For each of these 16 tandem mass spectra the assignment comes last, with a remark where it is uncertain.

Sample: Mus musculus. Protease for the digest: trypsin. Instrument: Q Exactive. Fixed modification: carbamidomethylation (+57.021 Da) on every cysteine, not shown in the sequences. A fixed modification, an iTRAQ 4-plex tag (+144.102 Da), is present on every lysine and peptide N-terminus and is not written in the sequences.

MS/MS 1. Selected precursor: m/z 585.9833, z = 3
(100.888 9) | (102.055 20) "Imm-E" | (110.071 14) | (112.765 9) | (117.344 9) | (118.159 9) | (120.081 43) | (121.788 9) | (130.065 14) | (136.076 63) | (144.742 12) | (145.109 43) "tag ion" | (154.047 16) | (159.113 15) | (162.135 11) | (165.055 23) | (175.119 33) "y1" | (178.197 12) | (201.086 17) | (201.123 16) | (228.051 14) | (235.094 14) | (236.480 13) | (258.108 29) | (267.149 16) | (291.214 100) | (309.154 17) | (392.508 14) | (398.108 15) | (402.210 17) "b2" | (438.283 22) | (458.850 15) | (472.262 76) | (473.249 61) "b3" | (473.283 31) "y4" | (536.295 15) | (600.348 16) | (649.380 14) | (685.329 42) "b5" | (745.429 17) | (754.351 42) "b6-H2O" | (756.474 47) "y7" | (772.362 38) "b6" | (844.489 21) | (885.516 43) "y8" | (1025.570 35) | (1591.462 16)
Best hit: EQAPDSVEGLLNALR, near certain
Matched intensity: 35%; Bonds covered: 8 of 14; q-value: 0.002

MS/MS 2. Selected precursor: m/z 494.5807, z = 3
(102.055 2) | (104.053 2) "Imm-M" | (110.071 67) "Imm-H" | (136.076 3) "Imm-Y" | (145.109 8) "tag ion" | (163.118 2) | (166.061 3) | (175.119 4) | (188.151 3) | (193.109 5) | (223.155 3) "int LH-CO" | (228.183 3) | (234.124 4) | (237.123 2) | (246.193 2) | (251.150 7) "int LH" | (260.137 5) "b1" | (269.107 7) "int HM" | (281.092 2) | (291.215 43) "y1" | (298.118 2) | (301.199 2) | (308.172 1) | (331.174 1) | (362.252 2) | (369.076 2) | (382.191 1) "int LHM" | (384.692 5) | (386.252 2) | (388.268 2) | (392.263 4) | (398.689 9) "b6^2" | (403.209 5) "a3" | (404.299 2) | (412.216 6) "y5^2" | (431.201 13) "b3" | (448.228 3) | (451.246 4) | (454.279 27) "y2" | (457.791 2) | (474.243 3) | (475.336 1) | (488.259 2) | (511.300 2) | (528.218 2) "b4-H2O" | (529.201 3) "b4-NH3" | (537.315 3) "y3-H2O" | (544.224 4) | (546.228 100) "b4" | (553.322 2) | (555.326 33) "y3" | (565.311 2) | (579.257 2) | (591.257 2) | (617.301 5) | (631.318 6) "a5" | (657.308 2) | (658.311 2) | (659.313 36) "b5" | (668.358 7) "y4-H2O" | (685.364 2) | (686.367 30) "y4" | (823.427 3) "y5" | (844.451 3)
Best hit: DGNDLHMTYK, near certain
Matched intensity: 81%; Bonds covered: 8 of 9; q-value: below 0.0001

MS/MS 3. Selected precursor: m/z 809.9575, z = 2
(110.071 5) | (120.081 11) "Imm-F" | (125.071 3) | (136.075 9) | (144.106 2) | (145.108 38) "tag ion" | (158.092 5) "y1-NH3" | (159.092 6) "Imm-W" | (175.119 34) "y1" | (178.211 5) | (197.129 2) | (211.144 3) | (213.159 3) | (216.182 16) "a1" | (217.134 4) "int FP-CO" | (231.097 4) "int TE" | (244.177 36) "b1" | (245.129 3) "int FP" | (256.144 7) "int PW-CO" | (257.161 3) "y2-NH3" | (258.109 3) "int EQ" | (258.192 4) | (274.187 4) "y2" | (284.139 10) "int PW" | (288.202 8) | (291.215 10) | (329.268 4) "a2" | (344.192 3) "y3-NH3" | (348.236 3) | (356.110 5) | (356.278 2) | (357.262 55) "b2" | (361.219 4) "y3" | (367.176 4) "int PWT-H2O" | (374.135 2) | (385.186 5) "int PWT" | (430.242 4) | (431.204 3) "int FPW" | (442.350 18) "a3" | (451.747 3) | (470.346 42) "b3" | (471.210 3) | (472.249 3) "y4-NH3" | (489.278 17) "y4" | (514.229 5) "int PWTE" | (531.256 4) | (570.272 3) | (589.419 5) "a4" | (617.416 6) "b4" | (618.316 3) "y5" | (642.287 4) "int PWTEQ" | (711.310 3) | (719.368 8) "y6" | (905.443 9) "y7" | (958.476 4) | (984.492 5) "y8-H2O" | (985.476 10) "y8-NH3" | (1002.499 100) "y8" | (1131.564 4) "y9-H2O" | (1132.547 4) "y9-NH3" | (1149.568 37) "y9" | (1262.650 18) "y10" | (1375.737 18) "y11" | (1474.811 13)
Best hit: VLLFPWTEQSVR, near certain
Matched intensity: 85%; Bonds covered: 11 of 11; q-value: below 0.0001

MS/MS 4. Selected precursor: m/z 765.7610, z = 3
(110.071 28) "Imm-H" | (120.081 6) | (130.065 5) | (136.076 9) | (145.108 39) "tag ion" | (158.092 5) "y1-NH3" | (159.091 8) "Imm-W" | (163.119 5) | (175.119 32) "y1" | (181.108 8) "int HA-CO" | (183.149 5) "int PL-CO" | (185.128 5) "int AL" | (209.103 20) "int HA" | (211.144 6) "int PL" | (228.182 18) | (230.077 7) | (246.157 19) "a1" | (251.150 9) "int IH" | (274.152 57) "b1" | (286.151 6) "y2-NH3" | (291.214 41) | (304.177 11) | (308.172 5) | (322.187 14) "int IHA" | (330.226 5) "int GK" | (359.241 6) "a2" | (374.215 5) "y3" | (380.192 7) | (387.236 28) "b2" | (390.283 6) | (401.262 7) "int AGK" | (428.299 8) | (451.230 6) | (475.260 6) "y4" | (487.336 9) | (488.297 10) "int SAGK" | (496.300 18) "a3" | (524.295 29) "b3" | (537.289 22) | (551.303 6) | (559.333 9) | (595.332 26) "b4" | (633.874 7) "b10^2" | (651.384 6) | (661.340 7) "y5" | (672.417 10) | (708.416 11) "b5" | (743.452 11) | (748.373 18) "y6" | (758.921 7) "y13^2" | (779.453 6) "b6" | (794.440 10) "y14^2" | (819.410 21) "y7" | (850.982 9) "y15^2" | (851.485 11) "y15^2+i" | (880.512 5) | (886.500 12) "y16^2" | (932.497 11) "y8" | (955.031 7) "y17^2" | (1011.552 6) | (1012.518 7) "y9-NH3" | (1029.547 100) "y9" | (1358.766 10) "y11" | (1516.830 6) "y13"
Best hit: EIHALASAGKPLASWTAQR, near certain
Matched intensity: 75%; Bonds covered: 15 of 18; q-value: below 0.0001

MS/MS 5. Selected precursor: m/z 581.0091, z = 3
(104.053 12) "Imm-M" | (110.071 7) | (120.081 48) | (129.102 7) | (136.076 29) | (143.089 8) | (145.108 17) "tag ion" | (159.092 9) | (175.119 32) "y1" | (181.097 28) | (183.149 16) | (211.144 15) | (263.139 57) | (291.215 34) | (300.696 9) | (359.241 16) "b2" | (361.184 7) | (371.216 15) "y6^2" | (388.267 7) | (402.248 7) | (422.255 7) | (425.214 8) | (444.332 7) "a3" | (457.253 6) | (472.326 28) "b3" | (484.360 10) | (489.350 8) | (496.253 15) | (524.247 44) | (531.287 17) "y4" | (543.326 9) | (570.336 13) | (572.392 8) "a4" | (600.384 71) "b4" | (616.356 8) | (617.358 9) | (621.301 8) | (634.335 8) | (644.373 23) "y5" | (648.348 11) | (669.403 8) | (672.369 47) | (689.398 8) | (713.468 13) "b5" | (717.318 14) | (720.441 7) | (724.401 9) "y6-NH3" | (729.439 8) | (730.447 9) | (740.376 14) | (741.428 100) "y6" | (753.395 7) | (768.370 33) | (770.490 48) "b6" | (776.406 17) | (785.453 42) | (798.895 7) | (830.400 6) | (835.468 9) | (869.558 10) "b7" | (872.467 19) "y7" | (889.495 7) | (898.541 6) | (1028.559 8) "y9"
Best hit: TLLQIGVMPLLNER, near certain
Matched intensity: 39%; Bonds covered: 10 of 13; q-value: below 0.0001

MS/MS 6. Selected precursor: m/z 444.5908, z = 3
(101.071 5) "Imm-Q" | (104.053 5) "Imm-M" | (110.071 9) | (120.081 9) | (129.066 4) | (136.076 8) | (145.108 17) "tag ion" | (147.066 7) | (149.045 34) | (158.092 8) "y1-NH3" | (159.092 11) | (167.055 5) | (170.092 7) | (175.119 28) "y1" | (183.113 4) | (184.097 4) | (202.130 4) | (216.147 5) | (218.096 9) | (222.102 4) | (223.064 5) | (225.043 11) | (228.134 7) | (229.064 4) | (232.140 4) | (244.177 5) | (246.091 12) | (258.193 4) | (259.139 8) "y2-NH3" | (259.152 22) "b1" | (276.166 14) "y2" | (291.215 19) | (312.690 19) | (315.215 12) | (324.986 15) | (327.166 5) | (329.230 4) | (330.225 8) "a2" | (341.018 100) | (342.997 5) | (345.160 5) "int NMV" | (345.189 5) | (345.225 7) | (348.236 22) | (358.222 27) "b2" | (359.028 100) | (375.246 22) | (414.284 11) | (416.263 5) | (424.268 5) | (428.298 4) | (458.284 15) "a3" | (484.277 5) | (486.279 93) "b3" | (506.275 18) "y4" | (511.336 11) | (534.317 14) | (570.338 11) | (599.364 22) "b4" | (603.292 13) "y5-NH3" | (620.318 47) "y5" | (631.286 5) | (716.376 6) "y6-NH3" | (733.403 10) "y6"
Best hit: NVQILNMVTR, near certain
Matched intensity: 39%; Bonds covered: 8 of 9; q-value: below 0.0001

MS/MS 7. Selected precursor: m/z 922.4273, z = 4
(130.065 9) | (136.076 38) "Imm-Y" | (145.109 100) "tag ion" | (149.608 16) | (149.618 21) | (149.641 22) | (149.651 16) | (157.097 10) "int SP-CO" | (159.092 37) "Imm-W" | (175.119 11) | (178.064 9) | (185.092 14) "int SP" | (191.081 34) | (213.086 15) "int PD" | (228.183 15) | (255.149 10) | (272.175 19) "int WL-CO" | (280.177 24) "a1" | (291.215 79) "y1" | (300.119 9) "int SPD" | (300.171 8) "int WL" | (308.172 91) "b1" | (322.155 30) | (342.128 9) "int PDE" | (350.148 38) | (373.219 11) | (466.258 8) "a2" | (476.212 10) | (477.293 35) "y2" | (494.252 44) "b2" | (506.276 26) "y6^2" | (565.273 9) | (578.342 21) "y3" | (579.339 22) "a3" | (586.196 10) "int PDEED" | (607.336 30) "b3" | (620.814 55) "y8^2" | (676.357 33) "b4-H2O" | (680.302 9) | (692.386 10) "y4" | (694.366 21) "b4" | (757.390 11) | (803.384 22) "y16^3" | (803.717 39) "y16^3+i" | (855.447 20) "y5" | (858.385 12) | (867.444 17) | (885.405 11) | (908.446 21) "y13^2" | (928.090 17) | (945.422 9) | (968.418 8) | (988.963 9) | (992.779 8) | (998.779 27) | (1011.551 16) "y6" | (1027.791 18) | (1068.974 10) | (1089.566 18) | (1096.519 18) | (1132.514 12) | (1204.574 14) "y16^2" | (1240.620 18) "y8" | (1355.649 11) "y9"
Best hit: YWLSPDEEDKCCPSYLDNDRYNTWK, near certain
Matched intensity: 66%; Bonds covered: 14 of 24; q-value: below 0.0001

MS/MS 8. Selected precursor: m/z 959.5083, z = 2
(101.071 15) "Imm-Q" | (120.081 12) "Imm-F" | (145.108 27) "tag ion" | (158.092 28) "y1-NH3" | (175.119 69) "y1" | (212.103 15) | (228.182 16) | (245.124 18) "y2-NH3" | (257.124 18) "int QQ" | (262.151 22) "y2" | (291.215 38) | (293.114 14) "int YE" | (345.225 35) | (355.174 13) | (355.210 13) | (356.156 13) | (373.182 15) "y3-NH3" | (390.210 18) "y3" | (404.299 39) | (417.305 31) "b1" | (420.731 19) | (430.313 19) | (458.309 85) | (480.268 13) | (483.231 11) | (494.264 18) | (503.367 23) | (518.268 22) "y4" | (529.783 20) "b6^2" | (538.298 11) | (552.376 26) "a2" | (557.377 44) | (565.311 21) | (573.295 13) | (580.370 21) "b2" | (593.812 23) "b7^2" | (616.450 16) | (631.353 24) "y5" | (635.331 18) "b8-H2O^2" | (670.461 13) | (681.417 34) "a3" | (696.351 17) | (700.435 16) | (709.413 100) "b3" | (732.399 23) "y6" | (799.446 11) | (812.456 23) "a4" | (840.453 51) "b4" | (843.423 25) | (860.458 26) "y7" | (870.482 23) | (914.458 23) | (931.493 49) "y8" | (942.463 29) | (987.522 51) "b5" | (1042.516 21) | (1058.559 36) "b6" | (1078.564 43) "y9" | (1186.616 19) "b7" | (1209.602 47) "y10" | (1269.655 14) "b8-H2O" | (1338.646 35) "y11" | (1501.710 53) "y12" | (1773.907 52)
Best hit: KYEMFAQTLQQSR, near certain
Matched intensity: 60%; Bonds covered: 12 of 12; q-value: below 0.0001

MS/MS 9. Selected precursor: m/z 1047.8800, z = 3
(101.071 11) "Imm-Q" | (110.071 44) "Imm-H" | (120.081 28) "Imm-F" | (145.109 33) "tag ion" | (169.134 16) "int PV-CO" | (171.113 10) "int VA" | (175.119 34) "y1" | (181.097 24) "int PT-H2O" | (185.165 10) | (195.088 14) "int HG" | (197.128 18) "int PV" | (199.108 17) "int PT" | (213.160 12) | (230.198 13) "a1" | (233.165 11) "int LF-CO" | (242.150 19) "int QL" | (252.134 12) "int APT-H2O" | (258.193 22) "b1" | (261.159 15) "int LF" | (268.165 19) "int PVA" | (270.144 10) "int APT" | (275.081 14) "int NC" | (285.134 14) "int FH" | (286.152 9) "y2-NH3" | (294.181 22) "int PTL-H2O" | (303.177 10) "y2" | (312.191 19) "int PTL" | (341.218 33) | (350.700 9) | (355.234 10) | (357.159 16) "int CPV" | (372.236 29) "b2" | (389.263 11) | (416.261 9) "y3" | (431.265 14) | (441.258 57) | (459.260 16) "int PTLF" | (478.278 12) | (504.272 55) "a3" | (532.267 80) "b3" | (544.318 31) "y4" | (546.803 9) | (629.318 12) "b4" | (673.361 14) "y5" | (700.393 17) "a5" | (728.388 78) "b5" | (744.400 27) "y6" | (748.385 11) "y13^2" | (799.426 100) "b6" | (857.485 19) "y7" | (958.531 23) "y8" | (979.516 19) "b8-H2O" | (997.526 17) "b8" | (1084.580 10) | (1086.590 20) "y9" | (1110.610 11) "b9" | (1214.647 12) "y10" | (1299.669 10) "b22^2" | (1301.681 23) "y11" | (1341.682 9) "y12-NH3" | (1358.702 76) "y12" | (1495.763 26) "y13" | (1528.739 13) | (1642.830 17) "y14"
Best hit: LNCPVAPTLFLEFHGSQQTLAEQLQR, near certain
Matched intensity: 86%; Bonds covered: 22 of 25; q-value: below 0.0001

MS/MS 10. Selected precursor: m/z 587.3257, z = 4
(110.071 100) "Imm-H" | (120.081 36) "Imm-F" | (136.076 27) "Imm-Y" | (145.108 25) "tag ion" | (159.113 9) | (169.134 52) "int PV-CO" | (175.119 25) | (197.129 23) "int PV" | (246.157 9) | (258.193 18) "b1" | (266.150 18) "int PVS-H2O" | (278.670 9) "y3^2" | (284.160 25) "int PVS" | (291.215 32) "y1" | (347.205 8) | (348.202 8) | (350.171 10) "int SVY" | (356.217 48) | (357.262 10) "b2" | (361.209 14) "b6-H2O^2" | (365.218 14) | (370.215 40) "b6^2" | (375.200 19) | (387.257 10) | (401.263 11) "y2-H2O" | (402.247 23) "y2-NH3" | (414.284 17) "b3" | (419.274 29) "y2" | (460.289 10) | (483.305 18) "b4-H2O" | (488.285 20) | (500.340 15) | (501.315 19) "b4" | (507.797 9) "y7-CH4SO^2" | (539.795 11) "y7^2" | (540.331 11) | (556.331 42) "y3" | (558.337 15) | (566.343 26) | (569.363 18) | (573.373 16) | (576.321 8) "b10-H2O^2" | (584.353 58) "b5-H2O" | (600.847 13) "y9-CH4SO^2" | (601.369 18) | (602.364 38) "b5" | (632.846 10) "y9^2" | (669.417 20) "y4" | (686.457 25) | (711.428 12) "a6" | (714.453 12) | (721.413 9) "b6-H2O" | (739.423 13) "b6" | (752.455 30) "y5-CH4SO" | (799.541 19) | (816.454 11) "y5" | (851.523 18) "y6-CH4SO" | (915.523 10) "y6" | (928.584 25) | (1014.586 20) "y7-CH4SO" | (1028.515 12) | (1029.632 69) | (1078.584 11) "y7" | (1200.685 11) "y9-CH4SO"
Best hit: IVGSTHFPVSVYVM[Oxidation]LHQK, near certain
Matched intensity: 66%; Bonds covered: 14 of 17; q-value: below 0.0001

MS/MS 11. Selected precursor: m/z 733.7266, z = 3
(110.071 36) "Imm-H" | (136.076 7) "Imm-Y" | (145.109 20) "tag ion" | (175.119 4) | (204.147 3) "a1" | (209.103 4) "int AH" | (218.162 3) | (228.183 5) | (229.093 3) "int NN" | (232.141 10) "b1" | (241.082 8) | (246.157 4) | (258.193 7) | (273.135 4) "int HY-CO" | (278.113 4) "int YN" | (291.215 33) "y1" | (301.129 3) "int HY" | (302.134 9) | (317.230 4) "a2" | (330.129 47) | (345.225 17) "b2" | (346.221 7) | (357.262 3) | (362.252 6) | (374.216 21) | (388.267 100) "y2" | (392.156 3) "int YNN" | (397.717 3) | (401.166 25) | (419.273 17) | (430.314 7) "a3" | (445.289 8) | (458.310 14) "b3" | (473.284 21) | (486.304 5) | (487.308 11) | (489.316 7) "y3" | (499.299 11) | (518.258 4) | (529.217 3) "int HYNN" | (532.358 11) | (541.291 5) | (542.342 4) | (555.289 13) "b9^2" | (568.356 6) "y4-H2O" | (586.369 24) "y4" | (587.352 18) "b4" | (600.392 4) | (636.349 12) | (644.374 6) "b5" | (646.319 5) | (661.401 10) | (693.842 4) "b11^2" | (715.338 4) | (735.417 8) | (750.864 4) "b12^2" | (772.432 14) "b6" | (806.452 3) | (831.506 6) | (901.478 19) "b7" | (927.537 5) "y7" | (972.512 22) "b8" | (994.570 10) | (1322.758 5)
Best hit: SLLEGQEAHYNNLPTPK, near certain
Matched intensity: 57%; Bonds covered: 16 of 16; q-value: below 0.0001

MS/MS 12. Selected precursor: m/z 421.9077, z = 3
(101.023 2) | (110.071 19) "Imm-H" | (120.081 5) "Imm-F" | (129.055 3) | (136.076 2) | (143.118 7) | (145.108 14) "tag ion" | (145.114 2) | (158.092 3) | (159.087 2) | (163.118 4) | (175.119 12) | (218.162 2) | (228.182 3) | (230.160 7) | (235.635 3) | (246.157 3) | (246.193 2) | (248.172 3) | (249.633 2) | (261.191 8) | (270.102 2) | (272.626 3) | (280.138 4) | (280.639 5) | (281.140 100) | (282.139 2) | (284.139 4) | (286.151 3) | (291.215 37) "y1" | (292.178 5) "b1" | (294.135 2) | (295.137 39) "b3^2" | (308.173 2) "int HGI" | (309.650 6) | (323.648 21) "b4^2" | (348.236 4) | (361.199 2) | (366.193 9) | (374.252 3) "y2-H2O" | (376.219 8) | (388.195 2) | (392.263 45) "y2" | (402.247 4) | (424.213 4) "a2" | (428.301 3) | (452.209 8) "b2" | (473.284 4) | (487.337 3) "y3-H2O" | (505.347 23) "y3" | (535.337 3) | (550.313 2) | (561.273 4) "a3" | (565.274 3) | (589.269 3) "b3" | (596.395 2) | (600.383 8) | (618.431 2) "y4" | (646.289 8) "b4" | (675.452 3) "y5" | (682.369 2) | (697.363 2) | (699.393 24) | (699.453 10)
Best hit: FCHGILTK, near certain
Matched intensity: 46%; Bonds covered: 7 of 7; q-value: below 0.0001

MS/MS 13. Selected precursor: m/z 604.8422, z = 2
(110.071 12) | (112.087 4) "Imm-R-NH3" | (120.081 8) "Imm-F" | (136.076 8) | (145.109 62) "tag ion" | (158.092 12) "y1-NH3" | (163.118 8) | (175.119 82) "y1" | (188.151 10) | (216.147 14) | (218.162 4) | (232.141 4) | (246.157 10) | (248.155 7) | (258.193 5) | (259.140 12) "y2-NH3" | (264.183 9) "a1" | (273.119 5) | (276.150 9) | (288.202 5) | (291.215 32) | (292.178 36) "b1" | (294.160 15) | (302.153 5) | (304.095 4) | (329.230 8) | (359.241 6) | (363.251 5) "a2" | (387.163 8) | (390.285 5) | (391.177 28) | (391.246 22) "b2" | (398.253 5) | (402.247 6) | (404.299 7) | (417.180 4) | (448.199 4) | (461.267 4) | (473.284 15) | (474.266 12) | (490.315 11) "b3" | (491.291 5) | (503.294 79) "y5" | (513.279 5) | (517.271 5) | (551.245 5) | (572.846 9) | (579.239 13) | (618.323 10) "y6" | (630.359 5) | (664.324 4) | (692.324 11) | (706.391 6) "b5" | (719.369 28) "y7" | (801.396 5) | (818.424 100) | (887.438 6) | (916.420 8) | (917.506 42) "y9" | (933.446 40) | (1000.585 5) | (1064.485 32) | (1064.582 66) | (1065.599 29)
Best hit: FVVTDGGITR, near certain
Matched intensity: 41%; Bonds covered: 6 of 9; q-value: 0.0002

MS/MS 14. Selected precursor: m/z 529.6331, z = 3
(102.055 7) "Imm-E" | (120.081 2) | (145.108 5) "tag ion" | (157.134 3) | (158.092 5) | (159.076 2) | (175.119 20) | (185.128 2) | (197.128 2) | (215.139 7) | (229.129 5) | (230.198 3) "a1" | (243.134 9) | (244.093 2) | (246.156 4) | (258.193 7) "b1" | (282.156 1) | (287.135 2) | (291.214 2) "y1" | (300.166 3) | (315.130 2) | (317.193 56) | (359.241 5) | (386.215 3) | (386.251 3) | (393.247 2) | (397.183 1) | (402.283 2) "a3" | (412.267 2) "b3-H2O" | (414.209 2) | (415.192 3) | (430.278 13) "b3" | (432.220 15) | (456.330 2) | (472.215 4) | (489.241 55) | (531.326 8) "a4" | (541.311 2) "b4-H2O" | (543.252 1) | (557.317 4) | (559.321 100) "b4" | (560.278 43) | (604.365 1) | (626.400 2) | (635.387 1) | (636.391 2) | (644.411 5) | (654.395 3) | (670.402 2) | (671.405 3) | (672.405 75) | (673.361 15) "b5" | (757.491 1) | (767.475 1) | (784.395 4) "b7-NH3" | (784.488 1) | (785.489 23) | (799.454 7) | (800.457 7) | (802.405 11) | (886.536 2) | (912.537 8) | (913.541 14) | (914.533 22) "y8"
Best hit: IATENGAPMPLGK, likely

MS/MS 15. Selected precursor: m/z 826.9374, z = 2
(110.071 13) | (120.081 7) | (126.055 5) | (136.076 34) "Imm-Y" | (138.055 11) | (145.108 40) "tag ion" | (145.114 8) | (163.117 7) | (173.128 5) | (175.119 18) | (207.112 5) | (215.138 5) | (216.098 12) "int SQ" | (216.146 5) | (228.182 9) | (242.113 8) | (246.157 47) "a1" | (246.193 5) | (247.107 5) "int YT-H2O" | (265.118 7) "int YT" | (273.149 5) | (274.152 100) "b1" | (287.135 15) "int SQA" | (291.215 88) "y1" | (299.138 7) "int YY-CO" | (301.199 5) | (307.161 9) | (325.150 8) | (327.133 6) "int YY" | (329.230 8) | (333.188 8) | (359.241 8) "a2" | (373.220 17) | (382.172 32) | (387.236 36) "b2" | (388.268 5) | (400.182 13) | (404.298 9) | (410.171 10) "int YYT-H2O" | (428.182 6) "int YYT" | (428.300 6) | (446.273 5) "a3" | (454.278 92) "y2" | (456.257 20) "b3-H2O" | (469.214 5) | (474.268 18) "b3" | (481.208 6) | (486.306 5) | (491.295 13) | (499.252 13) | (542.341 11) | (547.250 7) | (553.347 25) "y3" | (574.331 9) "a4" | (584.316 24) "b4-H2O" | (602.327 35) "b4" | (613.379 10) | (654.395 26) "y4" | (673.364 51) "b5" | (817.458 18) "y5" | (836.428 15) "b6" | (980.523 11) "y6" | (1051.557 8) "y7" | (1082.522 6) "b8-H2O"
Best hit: EISQAYYTVYK, near certain
Matched intensity: 72%; Bonds covered: 10 of 10; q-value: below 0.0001

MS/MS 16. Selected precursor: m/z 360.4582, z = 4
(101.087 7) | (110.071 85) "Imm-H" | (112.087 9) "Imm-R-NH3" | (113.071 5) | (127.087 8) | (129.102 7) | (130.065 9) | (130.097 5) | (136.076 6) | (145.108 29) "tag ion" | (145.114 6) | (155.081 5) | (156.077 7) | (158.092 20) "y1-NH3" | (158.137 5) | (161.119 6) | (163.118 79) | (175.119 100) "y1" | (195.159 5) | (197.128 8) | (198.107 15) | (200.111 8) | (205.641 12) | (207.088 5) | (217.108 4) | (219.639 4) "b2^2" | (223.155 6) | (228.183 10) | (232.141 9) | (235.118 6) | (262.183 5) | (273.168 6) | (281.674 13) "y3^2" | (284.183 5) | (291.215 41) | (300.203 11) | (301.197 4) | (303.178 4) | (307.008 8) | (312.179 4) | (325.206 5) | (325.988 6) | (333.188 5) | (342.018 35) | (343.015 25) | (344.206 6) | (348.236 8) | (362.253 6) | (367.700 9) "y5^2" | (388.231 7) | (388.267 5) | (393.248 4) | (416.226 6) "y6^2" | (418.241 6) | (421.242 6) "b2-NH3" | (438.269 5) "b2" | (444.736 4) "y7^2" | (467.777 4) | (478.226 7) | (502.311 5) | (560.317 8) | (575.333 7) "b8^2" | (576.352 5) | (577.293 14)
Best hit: RHIGPGDKDR, near certain
Matched intensity: 38%; Bonds covered: 7 of 9; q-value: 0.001